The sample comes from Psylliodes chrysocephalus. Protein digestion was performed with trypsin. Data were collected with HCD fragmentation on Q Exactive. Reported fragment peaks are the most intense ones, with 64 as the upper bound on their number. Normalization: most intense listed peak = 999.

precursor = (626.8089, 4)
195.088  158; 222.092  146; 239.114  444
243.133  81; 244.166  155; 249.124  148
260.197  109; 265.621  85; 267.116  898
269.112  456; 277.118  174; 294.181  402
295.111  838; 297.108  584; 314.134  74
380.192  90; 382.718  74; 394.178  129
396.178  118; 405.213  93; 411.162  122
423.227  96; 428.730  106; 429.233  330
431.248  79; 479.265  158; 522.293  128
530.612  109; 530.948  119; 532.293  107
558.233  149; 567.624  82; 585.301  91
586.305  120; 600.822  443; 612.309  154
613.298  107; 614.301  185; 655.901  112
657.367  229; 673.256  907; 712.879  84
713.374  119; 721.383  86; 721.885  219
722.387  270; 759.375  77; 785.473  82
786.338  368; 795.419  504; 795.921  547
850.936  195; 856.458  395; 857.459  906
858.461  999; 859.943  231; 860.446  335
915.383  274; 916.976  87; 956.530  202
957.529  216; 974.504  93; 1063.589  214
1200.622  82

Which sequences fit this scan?
THGDFDLEFEIHGLENKVEFK, very high

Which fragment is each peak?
{"b2": 239.114, "y2": 294.181, "internal EIH": 380.192, "y6^2": 382.718, "y3-H2O": 405.213, "b4": 411.162, "y3": 423.227, "y4": 522.293, "y13^3": 530.612, "y13^3 isotope": 530.948, "y9^2": 532.293, "b5": 558.233, "y10^2": 600.822, "y11^2": 657.367, "b6": 673.256, "y12-H2O^2": 712.879, "y12-NH3^2": 713.374, "y12^2": 721.885, "y12^2 isotope": 722.387, "b7": 786.338, "y13^2": 795.419, "y13^2 isotope": 795.921, "y14-H2O^2": 850.936, "y14^2": 859.943, "y14^2 isotope": 860.446, "b8": 915.383, "y9": 1063.589}

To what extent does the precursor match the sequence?
A theoretical m/z of 626.8078 puts the error at +1.8 ppm.

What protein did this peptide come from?
Apolipophorin (PSYICH_LOCUS3168, A0A9P0CET2), residues 1299 to 1319.